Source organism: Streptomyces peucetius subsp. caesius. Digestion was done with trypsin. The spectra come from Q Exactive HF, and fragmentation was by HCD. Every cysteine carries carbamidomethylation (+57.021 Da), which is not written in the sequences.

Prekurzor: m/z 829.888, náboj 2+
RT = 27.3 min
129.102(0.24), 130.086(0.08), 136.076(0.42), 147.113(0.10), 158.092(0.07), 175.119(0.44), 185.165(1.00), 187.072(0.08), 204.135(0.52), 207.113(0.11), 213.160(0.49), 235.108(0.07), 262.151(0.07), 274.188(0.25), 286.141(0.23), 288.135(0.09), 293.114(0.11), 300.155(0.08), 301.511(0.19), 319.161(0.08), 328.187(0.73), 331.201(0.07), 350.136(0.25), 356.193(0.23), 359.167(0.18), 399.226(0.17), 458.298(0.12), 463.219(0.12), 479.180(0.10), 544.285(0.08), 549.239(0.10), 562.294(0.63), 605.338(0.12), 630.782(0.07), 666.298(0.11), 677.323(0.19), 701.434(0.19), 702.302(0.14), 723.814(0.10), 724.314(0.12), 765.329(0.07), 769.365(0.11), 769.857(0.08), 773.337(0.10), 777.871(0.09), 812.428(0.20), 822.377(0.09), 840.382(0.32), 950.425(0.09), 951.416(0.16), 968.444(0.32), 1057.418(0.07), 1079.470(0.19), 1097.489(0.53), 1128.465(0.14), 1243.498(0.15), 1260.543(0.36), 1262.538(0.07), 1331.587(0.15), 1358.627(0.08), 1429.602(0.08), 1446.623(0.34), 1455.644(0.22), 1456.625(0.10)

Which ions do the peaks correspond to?
185.17 -> a2 | 328.19 -> b3 | 562.29 -> b5 | 1097.49 -> b9 | 204.14 -> y2 | 213.16 -> b2 | 136.08 -> immonium Y | 1260.54 -> y10 | 1446.62 -> y12 | 840.38 -> y7 | 968.44 -> y8 | 350.14 -> internal DAY | 129.10 -> y1-H2O | 286.14 -> internal VDA | 1455.64 -> b12 | 677.32 -> y6 | 1079.47 -> b9-H2O | 359.17 -> internal DSR | 399.23 -> b4 | 951.42 -> y8-NH3 | 1331.59 -> y11 | 724.31 -> y12(2+) iso1 | 666.30 -> y11(2+) | 293.11 -> internal YE | 207.11 -> internal AY-CO | 147.11 -> y1 | 773.34 -> y13(2+) | 549.24 -> y9(2+) | 479.18 -> internal DAYE | 723.81 -> y12(2+) | 950.43 -> y8-H2O | 822.38 -> y7-H2O | 187.07 -> internal DA | 319.16 -> y3 | 1429.60 -> y12-NH3 | 544.29 -> b5-H2O | 130.09 -> y1-NH3 | 630.78 -> y10(2+) | 235.11 -> internal AY

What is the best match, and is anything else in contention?
IVDAYEQYDSRN[+0.9840]GK
Probability correct: 0.99